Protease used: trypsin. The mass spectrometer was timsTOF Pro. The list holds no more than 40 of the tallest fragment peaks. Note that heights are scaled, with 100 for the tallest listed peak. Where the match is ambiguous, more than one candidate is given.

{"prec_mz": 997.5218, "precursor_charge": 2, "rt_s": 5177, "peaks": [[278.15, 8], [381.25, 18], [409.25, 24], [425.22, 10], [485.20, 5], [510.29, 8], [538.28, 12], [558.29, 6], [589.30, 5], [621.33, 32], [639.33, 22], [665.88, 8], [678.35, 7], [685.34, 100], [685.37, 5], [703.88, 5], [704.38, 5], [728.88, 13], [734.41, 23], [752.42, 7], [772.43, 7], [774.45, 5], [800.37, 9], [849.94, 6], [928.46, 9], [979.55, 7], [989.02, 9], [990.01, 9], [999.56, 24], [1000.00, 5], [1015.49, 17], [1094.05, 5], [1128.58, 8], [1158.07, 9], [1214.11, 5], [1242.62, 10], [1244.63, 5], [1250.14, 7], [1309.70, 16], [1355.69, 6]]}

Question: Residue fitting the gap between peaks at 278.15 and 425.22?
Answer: The observed gap, 147.07, agrees with the residue mass of phenylalanine (F), 147.07.

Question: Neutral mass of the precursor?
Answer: (m/z − 1.00728) × 2 = 1993.029 Da.

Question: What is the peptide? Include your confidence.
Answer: (-17.03)-QLALETINLSKDPYFMK
Assignment confidence: confident

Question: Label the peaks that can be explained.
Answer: 278.15 (y2) | 381.25 (a4) | 409.25 (b4) | 425.22 (y3) | 510.29 (a5) | 538.28 (b5) | 621.33 (b6-18) | 639.33 (b6) | 678.35 (y11^2) | 685.34 (y5) | 703.88 (b13^2) | 728.88 (y12^2) | 734.41 (b7-18) | 752.42 (b7) | 800.37 (y6) | 849.94 (y14^2) | 928.46 (y7) | 979.55 (b9) | 989.02 (precursor-17^2) | 1015.49 (y8) | 1128.58 (y9) | 1242.62 (y10) | 1309.70 (b12) | 1355.69 (y11)

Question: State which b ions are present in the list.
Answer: b4, b5, b6, b7, b9, b12 and b13.

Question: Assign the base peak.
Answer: At m/z 685.34 the ion is y5, which denotes the last 5 residues (PYFMK), charge 1+.

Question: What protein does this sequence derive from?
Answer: Splicing factor 3A subunit 2 (EDS130_LOCUS3434, A0A813QYC2, Adineta ricciae), residues 32 to 48; number of other genes with the same peptide: 2.

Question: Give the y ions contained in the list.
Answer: y2, y3, y5, y6, y7, y8, y9, y10, y11, y12 and y14.